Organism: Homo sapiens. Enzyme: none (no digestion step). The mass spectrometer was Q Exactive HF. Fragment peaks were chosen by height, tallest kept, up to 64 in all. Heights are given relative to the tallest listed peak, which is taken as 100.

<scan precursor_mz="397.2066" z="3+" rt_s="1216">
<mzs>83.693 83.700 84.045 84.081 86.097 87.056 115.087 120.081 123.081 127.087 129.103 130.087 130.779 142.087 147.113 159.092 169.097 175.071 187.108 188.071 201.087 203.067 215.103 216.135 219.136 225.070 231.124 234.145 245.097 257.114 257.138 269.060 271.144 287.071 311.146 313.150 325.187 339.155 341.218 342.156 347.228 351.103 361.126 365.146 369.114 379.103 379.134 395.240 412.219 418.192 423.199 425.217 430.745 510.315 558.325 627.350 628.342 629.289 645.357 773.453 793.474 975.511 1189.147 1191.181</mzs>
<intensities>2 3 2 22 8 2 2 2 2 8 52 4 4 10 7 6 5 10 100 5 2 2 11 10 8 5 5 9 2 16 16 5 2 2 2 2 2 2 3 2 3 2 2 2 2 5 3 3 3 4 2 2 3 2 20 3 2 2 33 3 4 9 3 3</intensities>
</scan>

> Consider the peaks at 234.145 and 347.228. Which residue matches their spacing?
With a residue mass of 113.084, leucine or isoleucine (L/I) matches the gap of 113.083.

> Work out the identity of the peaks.
147.113: y1, 234.145: y2, 347.228: y3, 558.325: y5, 645.357: y6, 773.453: y7, 430.745: y8++, 975.511: y9, 215.103: b2, 129.103: y1-H2O, 130.087: y1-NH3, 216.135: y2-H2O, 627.350: y6-H2O, 187.108: a2, 175.071: int. DS-CO, 203.067: int. DS, 325.187: int. PNL, 412.219: int. SPNL, 418.192: int. DSKS, 84.081: immonium K-NH3, 86.097: immonium L/I, 87.056: immonium N

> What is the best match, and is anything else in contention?
DVDSKSPNLSK, probability 99%